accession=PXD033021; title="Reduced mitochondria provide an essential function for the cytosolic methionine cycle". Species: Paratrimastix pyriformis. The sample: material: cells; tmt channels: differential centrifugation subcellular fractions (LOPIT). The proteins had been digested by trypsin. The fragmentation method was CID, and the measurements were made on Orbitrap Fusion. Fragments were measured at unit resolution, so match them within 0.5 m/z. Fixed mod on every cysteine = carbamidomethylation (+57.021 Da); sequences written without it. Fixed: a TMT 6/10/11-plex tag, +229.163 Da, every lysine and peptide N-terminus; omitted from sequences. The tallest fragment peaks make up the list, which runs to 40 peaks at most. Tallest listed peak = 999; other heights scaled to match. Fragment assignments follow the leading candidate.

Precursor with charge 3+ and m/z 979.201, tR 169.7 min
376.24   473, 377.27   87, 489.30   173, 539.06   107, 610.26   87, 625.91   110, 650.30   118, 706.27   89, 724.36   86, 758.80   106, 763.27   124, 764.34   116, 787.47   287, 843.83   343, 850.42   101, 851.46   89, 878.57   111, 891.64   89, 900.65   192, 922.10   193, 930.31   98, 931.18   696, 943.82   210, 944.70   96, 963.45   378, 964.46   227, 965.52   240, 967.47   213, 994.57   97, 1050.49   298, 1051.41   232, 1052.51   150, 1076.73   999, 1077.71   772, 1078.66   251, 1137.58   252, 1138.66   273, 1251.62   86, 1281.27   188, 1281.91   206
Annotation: 376.24 = y1 +K | 489.30 = y2 +I | 706.27 = y4 +GC | 763.27 = y5 +G | 878.57 = y6 +D | 1050.49 = y8 +GD | 1137.58 = y9 +S | 625.91 = y10++ +L | 930.31 = y16++ | 1281.91 = y22++ | 650.30 = b4 | 850.42 = b6 +SL | 963.45 = b7 +L | 1076.73 = b8 +L | 843.83 = b14++ | 943.82 = b16++ +LS | 377.27 = y1 isotope | 964.46 = b7 isotope | 1051.41 = y8 isotope | 1077.71 = b8 isotope
Candidate peptides:
- SGLYSLLLPNDLGLLSGDDGGCIK	99%
Modifications: only the fixed ones
Molecular formula: C124[13C]8H217N29[15N]2O41S
Matched intensity: 60%
Bonds covered: 13 of 23
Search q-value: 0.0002
From protein: Coatomer subunit delta (CopD) (PAPYR_8079, A0ABQ8UIF6)
Protein positions: 189-212
Taxon: Paratrimastix pyriformis
Precursor neutral mass: 2934.581 Da
Order taken from the database: S1-G2, L3-Y4, S5-L6, P9-L14, G17-D18, G21-C22